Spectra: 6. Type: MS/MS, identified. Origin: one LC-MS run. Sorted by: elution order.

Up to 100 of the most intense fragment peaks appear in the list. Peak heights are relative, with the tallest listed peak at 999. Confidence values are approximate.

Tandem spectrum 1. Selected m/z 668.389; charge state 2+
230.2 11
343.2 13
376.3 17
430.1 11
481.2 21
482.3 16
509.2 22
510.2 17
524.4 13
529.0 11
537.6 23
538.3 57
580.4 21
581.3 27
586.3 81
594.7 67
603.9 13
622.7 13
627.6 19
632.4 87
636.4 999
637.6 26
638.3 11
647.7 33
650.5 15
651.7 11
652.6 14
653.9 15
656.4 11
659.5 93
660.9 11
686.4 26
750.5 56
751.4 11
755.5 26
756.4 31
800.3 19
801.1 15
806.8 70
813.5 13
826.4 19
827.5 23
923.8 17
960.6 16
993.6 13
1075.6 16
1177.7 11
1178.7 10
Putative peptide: [TMT6plex]-LQDNIM[Oxidation]K[TMT6plex]
P(correct): 0.90
Lower-ranked matches: none
From protein: Zinc finger protein 318 (ZNF318, Q5VUA4)
Protein positions: 948-954
Precursor neutral mass: 1334.763 Da
Annotation:
586.3	b3
636.4	y3
637.6	y3 isotope
659.5	p-18^2+
750.5	y4
751.4	y4 isotope

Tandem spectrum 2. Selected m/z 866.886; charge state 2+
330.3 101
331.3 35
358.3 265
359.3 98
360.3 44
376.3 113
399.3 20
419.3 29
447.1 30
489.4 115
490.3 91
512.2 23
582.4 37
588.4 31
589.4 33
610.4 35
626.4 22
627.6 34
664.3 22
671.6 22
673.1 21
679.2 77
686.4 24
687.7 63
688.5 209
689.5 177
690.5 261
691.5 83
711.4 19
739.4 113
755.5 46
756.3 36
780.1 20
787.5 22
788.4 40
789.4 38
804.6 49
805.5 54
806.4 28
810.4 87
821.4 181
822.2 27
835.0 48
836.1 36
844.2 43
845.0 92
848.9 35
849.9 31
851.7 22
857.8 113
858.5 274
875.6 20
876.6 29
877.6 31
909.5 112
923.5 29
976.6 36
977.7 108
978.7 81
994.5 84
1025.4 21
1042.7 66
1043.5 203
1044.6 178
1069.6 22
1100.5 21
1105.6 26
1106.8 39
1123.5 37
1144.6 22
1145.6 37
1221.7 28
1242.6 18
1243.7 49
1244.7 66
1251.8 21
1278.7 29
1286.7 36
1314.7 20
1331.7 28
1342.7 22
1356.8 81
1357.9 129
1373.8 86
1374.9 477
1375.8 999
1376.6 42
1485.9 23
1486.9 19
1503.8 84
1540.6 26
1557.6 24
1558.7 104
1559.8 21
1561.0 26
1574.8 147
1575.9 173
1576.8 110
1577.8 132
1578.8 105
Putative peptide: [TMT6plex]-GC[Carbamidomethyl]YEAVC[Carbamidomethyl]C[Carbamidomethyl]LSER
P(correct): 0.90
Lower-ranked matches: none
From protein: DNA-binding protein inhibitor ID-3 (ID3, Q02535)
Protein positions: 9-20
Precursor neutral mass: 1731.757 Da
Annotation:
419.3	a2
582.4	a3
610.4	b3
664.3	y5
711.4	a4
739.4	b4
810.4	b5
857.8	p-18^2+
909.5	b6
923.5	y7
976.6	y8-18
994.5	y8
1069.6	b7
1105.6	y9-18
1123.5	y9
1286.7	y10
1314.7	a9
1342.7	b9
1540.6	b11-18
1558.7	b11
1559.8	b11 isotope

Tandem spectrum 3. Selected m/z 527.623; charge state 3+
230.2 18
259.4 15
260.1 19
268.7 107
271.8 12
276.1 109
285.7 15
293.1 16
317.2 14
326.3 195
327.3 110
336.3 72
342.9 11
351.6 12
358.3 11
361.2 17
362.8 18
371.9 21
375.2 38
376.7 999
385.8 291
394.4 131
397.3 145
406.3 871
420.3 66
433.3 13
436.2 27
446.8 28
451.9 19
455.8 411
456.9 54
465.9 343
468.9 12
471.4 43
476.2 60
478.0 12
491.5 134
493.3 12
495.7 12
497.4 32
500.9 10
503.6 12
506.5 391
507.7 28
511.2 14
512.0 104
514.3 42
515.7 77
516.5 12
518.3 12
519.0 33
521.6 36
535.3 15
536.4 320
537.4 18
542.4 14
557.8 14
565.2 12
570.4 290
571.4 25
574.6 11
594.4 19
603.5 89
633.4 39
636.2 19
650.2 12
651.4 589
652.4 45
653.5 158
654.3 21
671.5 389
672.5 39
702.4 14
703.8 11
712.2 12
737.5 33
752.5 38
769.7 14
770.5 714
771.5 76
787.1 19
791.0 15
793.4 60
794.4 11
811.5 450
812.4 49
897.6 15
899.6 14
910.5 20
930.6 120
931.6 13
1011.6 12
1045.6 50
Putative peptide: [TMT6plex]-QLVTVC[Carbamidomethyl]DC[Carbamidomethyl]K[TMT6plex]
P(correct): 0.99
Lower-ranked matches: none
From protein: Inositol polyphosphate-4-phosphatase type I A (INPP4A, Q96PE3)
Protein positions: 457-465
Precursor neutral mass: 1579.847 Da
Annotation:
268.7	y2^2+
326.3	y3^2+
336.3	b4^2+
385.8	b5^2+
397.3	y4-18^2+
406.3	y4^2+
446.8	y5-18^2+
455.8	y5^2+
465.9	b6^2+
471.4	b2
497.4	y6-18^2+
506.5	y6^2+
536.4	y2
537.4	y2 isotope
570.4	b3
571.4	b3 isotope
603.5	b8^2+ or y8-18^2+
633.4	y3-18
651.4	y3
652.4	y3 isotope
653.5	b4-18
654.3	b4-18 isotope
671.5	b4
672.5	b4 isotope
752.5	b5-18
770.5	b5
771.5	b5 isotope
793.4	y4-18
794.4	y4-18 isotope
811.5	y4
812.4	y4 isotope
930.6	b6
931.6	b6 isotope
1045.6	b7

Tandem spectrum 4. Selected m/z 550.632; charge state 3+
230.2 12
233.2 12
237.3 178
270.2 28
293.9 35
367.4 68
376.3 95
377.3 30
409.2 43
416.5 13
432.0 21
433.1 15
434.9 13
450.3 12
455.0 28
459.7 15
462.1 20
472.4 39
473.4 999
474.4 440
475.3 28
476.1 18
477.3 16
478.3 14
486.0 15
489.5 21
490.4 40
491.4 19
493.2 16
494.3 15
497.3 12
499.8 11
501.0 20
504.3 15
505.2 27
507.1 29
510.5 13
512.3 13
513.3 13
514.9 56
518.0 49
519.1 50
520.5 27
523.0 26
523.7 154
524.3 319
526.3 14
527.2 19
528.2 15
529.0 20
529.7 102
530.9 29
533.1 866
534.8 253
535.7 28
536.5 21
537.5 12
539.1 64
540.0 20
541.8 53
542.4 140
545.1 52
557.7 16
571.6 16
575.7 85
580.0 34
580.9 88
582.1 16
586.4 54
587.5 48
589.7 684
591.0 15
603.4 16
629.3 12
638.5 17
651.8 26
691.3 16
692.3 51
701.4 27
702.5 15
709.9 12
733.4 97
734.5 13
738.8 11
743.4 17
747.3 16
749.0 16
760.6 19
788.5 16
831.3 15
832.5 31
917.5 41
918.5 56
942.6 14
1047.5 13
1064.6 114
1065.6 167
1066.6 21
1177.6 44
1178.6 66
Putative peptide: [TMT6plex]-LQDDSEM[Oxidation]LPK[TMT6plex]
P(correct): 0.99
Lower-ranked matches: none
From protein: Nibrin (NBN, O60934)
Protein positions: 643-652
Precursor neutral mass: 1648.874 Da
Annotation:
237.3	y2^2+
367.4	y4^2+
376.3	y1
377.3	y1 isotope
432.0	y5^2+
473.4	y2
523.7	b7-18^2+ or y7-18^2+
533.1	y7^2+ or b7^2+
589.7	b8^2+
701.4	b4
702.5	b4 isotope
733.4	y4
734.5	y4 isotope
917.5	b6
1064.6	y7 or b7
1177.6	b8

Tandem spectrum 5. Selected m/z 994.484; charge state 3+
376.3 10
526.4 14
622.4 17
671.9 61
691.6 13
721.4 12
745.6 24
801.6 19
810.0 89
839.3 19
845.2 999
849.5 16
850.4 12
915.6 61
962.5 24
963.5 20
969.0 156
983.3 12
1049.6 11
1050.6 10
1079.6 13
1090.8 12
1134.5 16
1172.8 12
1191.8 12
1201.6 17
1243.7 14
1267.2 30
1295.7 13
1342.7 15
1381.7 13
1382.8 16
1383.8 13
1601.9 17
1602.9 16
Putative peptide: [TMT6plex]-TYINQLSMNSPEMSEC[Carbamidomethyl]DILHTLR
P(correct): 0.90
Lower-ranked matches: none
From protein: E3 ubiquitin-protein ligase UBR4 (UBR4, Q5T4S7)
Protein positions: 1018-1040
Precursor neutral mass: 2980.430 Da
Annotation:
721.4	b4
962.5	b6
969.0	b15-18^2+
1381.7	b10

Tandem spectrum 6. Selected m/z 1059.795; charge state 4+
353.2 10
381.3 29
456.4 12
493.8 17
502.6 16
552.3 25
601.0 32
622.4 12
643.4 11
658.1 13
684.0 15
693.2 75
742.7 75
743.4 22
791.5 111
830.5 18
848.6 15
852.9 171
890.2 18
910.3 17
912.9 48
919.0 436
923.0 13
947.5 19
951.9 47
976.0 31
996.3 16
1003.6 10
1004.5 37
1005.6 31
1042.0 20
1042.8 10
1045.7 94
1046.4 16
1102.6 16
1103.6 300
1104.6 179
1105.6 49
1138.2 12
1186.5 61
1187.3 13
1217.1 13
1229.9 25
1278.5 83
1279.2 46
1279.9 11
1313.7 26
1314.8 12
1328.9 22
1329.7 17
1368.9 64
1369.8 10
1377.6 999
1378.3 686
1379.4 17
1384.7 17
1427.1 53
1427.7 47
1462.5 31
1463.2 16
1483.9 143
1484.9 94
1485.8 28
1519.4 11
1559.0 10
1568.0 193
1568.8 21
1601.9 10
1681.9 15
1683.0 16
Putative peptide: [TMT6plex]-ENSGSGSVGVPIAVPTPSPPSVFPGHPVQFYSMNRPASR
P(correct): 0.90
Lower-ranked matches: none
Precursor neutral mass: 4235.151 Da
Annotation:
381.3	b6^2+
601.0	b11^2+
743.4	b6-18
951.9	y26^3+
1004.5	b9
1005.6	b9 isotope
1045.7	y18^2+ or y29^3+
1103.6	b10
1104.6	b10 isotope
1186.5	y21^2+
1229.9	y22^2+
1278.5	y23^2+
1313.7	b12
1314.8	b12 isotope
1328.9	y24^2+
1377.6	y25^2+
1427.1	y26^2+
1462.5	y27^2+
1483.9	b14
1484.9	b14 isotope

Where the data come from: Taxonomy: Homo sapiens. Recorded for this sample: run type: fraction series; strain: Jurkat; material: cells; health: T-cell acute lymphoblastic leukemia cell line; time: 4 hours; tmt channels: vehicle (DMSO) x3, ALV1 1 µM, ALV2 1 µM; fraction: 15. Digestion: trypsin. The mass spectrometer used was Orbitrap Fusion Lumos, with CID as the fragmentation method. Expect fragment mass errors of up to 0.5 m/z.